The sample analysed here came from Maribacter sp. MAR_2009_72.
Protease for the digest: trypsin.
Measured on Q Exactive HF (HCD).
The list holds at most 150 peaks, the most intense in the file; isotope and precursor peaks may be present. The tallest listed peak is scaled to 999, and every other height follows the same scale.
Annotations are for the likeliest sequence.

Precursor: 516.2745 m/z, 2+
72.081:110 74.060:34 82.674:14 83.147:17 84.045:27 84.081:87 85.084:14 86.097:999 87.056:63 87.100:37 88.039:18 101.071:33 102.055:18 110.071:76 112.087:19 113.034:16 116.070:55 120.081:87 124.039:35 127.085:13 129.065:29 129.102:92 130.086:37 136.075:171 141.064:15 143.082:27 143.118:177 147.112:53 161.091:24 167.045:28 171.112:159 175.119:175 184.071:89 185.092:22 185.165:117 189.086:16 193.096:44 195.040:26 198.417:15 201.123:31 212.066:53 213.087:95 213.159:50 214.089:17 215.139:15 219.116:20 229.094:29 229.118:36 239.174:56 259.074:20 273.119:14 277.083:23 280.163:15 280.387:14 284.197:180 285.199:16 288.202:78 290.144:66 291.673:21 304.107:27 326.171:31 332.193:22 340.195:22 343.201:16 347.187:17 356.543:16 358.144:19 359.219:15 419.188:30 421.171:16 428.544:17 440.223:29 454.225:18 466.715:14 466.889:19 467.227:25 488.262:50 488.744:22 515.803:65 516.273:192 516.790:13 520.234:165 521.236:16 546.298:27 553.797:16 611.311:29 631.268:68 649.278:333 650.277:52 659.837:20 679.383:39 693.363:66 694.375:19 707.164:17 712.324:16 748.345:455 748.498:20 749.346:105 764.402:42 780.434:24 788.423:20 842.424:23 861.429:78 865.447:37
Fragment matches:
175.12,y1+
290.14,y2+
419.19,y3+
520.23,y4+
649.28,y5+
748.35,y6+
861.43,y7+
171.11,b2+
284.20,b3+
273.12,y2-NH3+
631.27,y5-H2O+
143.12,a2+
516.27,p++
185.17,IV-CO internal
201.12,VE-CO internal
213.16,IV internal
229.12,VE internal
72.08,immonium V
74.06,immonium T
84.05,immonium E-H2O
86.10,immonium L/I
88.04,immonium D
102.06,immonium E
112.09,immonium R-NH3
87.10,immonium L/I 13C
285.20,b3+ 13C
521.24,y4+ 13C
650.28,y5+ 13C
749.35,y6+ 13C
Matches:
1. GLIVETEDR, 0.99
Modified residues: none | Monoisotopic mass: 1030.5295 Da | Share of listed intensity explained: 60% | Bond coverage: 7 of 8 | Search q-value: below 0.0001 | Observed mass: 1030.534 Da